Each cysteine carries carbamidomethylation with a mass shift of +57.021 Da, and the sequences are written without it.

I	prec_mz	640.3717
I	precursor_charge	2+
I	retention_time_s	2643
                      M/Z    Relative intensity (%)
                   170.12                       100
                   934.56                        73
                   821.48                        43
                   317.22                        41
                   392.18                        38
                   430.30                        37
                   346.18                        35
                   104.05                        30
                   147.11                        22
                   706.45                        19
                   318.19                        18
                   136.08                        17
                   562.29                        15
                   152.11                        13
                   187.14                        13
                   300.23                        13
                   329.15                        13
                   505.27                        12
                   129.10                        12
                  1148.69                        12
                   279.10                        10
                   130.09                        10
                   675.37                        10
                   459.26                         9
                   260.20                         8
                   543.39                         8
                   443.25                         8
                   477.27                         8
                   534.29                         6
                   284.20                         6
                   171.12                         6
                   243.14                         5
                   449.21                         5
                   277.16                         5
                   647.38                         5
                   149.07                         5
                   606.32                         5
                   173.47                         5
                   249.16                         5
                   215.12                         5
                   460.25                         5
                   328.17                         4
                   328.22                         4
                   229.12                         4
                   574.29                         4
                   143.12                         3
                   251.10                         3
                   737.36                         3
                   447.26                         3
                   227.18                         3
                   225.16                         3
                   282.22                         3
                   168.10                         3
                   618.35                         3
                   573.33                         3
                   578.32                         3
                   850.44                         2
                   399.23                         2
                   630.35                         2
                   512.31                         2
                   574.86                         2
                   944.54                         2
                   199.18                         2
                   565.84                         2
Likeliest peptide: MK(hib)LDYILGLK (0.90)
PTMs: hydroxyisobutyrylation on K2; Molecular formula: C60H102N12O16S; Monoisotopic mass: 1278.7257 Da; Source protein: Small ribosomal subunit protein uS4 (Rps9, Q6ZWN5); Protein positions: 92-101; Residues whose order the peaks leave open: none
Ions assigned:
| m/z | ion |
|---|---|
| 147.11 | y_1 |
| 260.20 | y_2 |
| 317.22 | y_3 |
| 430.30 | y_4 |
| 543.39 | y_5 |
| 706.45 | y_6 |
| 821.48 | y_7 |
| 934.56 | y_8 |
| 1148.69 | y_9 |
| 574.86 | y_9++ |
| 346.18 | b_2 |
| 459.26 | b_3 |
| 574.29 | b_4 |
| 737.36 | b_5 |
| 850.44 | b_6 |
| 129.10 | y_1-H2O |
| 130.09 | y_1-NH3 |
| 565.84 | y_9-H2O++ |
| 328.17 | b_2-H2O |
| 329.15 | b_2-NH3 |
| 318.19 | a_2 |
| 199.18 | int. IL-CO |
| 227.18 | int. IL |
| 229.12 | int. LD |
| 249.16 | int. YI-CO |
| 251.10 | int. DY-CO |
| 277.16 | int. YI |
| 279.10 | int. DY |
| 284.20 | int. ILG |
| 300.23 | int. K(hib)L-CO |
| 328.22 | int. K(hib)L |
| 392.18 | int. LDY |
| 443.25 | int. K(hib)LD |
| 447.26 | int. YILG |
| 505.27 | int. LDYI |
| 606.32 | int. K(hib)LDY |
| 104.05 | M immonium |
| 136.08 | Y immonium |

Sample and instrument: Derived from Mus musculus. Peptides were generated by digestion with trypsin. MS2 spectra: HCD, acquired on Q Exactive Plus.